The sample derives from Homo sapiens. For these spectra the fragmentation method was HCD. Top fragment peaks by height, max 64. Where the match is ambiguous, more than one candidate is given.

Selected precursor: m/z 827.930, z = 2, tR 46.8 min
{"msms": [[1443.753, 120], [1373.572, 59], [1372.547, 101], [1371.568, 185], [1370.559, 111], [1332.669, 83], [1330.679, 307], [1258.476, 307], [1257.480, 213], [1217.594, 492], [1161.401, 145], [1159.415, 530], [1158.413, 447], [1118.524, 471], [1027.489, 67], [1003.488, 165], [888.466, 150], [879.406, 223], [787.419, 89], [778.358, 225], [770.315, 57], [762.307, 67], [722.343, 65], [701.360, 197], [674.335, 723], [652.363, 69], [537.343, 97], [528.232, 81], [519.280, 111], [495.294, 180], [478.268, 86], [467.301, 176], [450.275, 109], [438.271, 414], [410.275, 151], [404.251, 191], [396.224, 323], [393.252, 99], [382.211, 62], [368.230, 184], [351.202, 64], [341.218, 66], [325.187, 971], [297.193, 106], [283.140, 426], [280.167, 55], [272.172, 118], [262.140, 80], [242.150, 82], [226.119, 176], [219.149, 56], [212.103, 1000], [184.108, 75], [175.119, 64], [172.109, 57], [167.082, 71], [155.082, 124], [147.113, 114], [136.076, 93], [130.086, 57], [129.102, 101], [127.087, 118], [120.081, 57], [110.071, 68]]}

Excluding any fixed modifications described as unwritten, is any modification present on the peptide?
Modifications to report: none.

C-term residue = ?
Lysine [K].

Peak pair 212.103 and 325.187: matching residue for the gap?
The two peaks differ by 113.084; this matches leucine or isoleucine (L/I), residue mass 113.084.

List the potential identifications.
PNILVDDTLPSEVDK - 99%

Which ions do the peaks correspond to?
129.10  y1-18
130.09  y1-17
147.11  y1
184.11  a2
212.10  b2
262.14  y2
297.19  a3
325.19  b3
341.22  internal NIL
410.28  a4
438.27  b4
528.23  internal PSEVD
537.34  b5
652.36  b6
674.34  y6
787.42  y7
888.47  y8
1003.49  y9
1118.52  y10
1217.59  y11
1330.68  y12
1443.75  y13